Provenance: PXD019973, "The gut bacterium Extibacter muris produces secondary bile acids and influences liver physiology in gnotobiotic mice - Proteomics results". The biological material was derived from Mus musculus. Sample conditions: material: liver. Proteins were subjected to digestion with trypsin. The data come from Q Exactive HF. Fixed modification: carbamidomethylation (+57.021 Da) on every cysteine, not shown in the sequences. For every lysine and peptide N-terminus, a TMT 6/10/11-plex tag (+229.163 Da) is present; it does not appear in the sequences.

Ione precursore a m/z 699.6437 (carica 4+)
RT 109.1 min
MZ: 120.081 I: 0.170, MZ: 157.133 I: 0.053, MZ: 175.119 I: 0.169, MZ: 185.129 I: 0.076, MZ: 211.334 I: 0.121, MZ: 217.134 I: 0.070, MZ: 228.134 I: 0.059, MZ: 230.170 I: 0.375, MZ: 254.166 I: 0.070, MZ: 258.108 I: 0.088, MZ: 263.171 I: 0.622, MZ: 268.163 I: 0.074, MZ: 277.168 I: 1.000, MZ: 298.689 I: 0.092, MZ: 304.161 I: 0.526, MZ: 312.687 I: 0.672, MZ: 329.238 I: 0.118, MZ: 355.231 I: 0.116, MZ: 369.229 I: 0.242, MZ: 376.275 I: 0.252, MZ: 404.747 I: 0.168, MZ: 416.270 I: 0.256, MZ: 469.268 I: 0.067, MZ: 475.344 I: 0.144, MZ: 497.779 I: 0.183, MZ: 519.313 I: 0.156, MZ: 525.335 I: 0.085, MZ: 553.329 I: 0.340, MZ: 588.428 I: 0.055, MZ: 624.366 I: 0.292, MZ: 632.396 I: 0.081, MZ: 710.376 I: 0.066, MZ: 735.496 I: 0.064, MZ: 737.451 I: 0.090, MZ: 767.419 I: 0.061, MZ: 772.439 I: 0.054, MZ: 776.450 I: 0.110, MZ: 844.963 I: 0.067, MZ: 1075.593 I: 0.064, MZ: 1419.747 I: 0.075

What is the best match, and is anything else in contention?
VSHALAEGLGVIACIGEKLDER (0.99)

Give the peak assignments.
157.133 [AL-CO internal], 175.119 [y1], 185.129 [AL internal], 228.134 [GLG internal], 230.170 [intact tag], 258.108 [AEG internal], 268.163 [b3-H2O(2+)], 277.168 [b3(2+)], 304.161 [y2], 312.687 [b4(2+)], 329.238 [b1], 369.229 [b5(2+)], 404.747 [b6(2+)], 416.270 [b2], 469.268 [b7(2+)], 497.779 [b8(2+)], 525.335 [a3], 553.329 [b3], 624.366 [b4], 710.376 [y10(2+)], 737.451 [b5], 844.963 [y13(2+)], 1075.593 [y7], 1419.747 [y10]
Probable co-eluting peptide: AFAISGPFNVQFLVK, 3+, precursor 699.42. Ions: 376.275 [y1], 475.344 [y2], 519.313 [b3], 588.428 [y3], 632.396 [b4], 735.496 [y4], 776.450 [b6]